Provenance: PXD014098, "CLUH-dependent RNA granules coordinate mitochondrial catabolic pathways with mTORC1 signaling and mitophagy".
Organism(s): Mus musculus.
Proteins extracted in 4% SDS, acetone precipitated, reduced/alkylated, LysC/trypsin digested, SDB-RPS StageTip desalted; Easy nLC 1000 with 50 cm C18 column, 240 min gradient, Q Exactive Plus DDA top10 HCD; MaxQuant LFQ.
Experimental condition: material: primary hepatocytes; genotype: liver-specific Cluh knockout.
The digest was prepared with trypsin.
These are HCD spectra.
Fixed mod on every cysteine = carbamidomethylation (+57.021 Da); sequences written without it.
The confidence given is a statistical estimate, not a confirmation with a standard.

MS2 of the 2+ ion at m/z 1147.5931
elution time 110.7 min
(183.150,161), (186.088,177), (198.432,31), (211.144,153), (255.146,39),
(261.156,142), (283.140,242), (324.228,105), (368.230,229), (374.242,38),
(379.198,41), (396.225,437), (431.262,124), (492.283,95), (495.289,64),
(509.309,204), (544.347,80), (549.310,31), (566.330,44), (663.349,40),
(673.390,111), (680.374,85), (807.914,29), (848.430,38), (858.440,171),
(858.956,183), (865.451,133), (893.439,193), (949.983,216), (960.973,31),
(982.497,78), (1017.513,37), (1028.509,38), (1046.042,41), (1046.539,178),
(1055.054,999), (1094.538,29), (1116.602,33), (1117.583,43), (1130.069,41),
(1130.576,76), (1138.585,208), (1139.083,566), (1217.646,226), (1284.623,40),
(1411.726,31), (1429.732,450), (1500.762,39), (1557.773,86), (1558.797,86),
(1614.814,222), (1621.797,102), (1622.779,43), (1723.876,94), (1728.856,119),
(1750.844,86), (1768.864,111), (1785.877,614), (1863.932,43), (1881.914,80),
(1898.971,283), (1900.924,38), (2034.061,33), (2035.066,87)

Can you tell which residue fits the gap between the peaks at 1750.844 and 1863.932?
The residue matching the gap of 113.088 is leucine or isoleucine (L/I), residue mass 113.084.

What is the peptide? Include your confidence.
ANPIIGNGGAPDTTARDELGLNK, 0.99

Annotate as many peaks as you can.
- int PI-CO, 183.150
- b2, 186.088
- int PI, 211.144
- a3, 255.146
- y2, 261.156
- b3, 283.140
- int PII, 324.228
- a4, 368.230
- y3, 374.242
- b4-NH3, 379.198
- b4, 396.225
- y4, 431.262
- b5-NH3, 492.283
- b5, 509.309
- y5, 544.347
- b6-NH3, 549.310
- b6, 566.330
- b7-NH3, 663.349
- y6, 673.390
- b7, 680.374
- y16^2+, 807.914
- b10-NH3, 848.430
- b10, 865.451
- y18^2+, 893.439
- y19^2+, 949.983
- b20^2+, 960.973
- b21^2+, 1017.513
- y21-H2O^2+, 1046.042
- y21-NH3^2+, 1046.539
- y21^2+, 1055.054
- y10, 1116.602
- precursor-H2O^2+, 1138.585
- precursor-NH3^2+, 1139.083
- y11, 1217.646
- y13-H2O, 1411.726
- y13, 1429.732
- y14, 1500.762
- y15, 1557.773
- y16, 1614.814
- b17, 1621.797
- y17, 1728.856
- b18, 1750.844
- y18-NH3, 1768.864
- y18, 1785.877
- b19, 1863.932
- y19-NH3, 1881.914
- y19, 1898.971

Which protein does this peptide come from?
Carbamoyl-phosphate synthase [ammonia], mitochondrial (Cps1, Q8C196), residues 97 to 119.